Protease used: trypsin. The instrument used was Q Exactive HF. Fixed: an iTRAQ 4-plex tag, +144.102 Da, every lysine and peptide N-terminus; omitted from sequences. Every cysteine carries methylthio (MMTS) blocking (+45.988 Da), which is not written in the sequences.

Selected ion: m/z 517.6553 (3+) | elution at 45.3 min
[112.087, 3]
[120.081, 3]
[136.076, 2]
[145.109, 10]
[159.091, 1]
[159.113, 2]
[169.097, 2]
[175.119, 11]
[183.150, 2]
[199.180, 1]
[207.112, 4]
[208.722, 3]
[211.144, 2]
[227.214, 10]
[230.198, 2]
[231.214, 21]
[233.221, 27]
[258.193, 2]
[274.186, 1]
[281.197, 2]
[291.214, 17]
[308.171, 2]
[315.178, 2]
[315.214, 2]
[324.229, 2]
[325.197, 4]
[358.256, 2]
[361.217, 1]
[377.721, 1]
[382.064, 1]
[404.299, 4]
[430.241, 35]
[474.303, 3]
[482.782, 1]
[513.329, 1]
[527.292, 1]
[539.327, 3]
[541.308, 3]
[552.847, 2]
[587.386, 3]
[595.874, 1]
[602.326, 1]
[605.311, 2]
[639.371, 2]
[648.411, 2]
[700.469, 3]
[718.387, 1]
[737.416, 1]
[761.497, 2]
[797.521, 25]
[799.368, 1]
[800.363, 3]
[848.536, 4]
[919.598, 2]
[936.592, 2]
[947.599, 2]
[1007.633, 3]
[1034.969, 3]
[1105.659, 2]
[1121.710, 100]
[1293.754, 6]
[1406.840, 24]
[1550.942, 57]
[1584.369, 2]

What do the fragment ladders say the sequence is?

Given a precursor m/z of 517.6553 and a charge of 3+, the neutral mass equals 1549.944 Da.

With water plus a proton (19.018) as the starting point, the y ladder from the C-terminus reads:
y1 175.119: +156.101 = R
y2 274.186: +99.067 = V
y3 361.217: +87.031 = S
y4 474.303: +113.086 = L/I
y5 587.386: +113.083 = L/I
y6 700.469: +113.083 = L/I
y7 797.521: +97.052 = P
y ion 1121.710: +324.189 = an unread stretch
y ion 1293.754: +172.044 = maybe D + G; order not shown
From the final y ion to the full peptide (MH+): 257.20 = L/I with the terminal +144.10

b series (read from the N-terminus; start 1.007, a proton):
b1 258.193: +257.186 = L/I with the terminal +144.10
b2 315.214: +57.021 = G
b3 430.241: +115.027 = D
b4 527.292: +97.051 = P

b 527.292 plus y 797.521 differs from the neutral mass plus two protons by 227.15 = maybe A + R, or L/I + N, or Q + V; order not shown

Result: LGDP<gap 227.15>PLLLSVR, incomplete where a mass is shown. Each L may be isoleucine.

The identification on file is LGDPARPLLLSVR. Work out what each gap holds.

227.15: AR, 227.138 by calculation
The peptide's calculated mass is 1549.943 Da.

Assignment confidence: confident, 99%
Assignments:
112.087 imm R-NH3
145.109 cleaved tag
169.097 internal PA
175.119 y1
183.150 internal PL-CO
211.144 internal PL
230.198 a1
258.193 b1
274.186 y2
315.214 b2
324.229 internal PLL
325.197 internal PAR
361.217 y3
377.721 b6++
430.241 b3
474.303 y4
482.782 b8++
527.292 b4
539.327 b9++
552.847 y10-NH3++
587.386 y5
595.874 b10++
700.469 y6
797.521 y7
936.592 y8-NH3
1007.633 y9-NH3
1121.710 y10
1293.754 y12
1550.942 parent